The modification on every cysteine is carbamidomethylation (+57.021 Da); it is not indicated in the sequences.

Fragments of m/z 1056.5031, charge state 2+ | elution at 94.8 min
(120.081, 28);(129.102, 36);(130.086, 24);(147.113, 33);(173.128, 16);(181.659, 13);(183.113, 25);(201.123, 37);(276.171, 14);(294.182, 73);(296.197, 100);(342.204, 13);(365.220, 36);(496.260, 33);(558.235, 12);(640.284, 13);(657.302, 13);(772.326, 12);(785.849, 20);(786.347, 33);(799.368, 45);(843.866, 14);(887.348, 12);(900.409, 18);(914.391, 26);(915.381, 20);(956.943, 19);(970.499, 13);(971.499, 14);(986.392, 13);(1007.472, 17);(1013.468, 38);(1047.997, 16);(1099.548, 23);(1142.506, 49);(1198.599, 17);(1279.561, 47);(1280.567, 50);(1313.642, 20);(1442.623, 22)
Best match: VTLLDGAYHEVDSSEMAFK
Confidence: 99%
PTMs: none | Error: +1.7 ppm | Cleavages seen: 12 of 18 | Source protein: Elongation factor G (fusA, P9WNM7) | Protein positions: 572-590 | Residues whose order the peaks leave open: V1-T2, L3-D5, G6-A7, S13-E15
Fragment assignments:
y1 147.113
y2 294.182
y3 365.220
y4 496.260
y7 799.368
y8 914.391
y9 1013.468
y10 1142.506
y11 1279.561
y11^2 640.284
y12 1442.623
y14^2 785.849
b2 201.123
b9 970.499
b10 1099.548
b11 1198.599
b12 1313.642
y1-H2O 129.102
y1-NH3 130.086
y2-H2O 276.171
b2-H2O 183.113
b3-H2O 296.197
a2 173.128
precursor-NH3^2 1047.997
internal LLD 342.204
imm(F) 120.081
y14^2 iso1 786.347
b9 iso1 971.499
y11 iso1 1280.567

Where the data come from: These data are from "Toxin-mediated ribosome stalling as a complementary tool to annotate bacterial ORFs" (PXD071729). The sample was sourced from Mycobacterium tuberculosis H37Rv. Digest: trypsin. What were the spectra measured on? Orbitrap Eclipse.